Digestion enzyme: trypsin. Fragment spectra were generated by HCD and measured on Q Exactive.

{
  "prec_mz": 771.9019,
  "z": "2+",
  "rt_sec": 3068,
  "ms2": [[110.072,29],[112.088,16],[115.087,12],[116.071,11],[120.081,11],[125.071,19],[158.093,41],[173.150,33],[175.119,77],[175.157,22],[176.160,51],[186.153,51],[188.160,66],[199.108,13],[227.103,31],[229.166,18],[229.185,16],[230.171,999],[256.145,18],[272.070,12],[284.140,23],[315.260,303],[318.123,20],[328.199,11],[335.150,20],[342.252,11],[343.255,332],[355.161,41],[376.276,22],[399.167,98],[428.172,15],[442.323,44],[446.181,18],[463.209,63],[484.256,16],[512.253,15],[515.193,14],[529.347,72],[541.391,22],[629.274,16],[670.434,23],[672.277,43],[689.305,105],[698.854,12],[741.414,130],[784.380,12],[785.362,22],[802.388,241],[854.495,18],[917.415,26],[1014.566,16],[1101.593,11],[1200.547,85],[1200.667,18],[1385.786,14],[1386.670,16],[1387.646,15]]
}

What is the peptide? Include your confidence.
#1 (tmt)-LPWDIPEQC(cam)R, probability 0.99

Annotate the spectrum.
tag ion: 230.171
b1: 343.255
a1: 315.260
y6: 802.388
b4: 741.414
y5: 689.305
internal PWD: 399.167
y9: 1200.547
y1: 175.119
y3: 463.209
y5-NH3: 672.277
y1-NH3: 158.093
internal PEQ: 355.161
internal PE: 227.103
y7: 917.415
internal PW: 284.140
y6-NH3: 785.362
y2-NH3: 318.123
y2: 335.150
internal PW-CO: 256.145
b5: 854.495
y3-NH3: 446.181
imm(R-NH3): 112.088
internal PWDI: 512.253
internal PEQC(cam): 515.193
internal PE-CO: 199.108
y6-H2O: 784.380

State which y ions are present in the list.
y1, y2, y3, y5, y6, y7 and y9.

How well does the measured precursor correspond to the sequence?
Since the calculated m/z is 771.9004, the error works out to +1.9 ppm.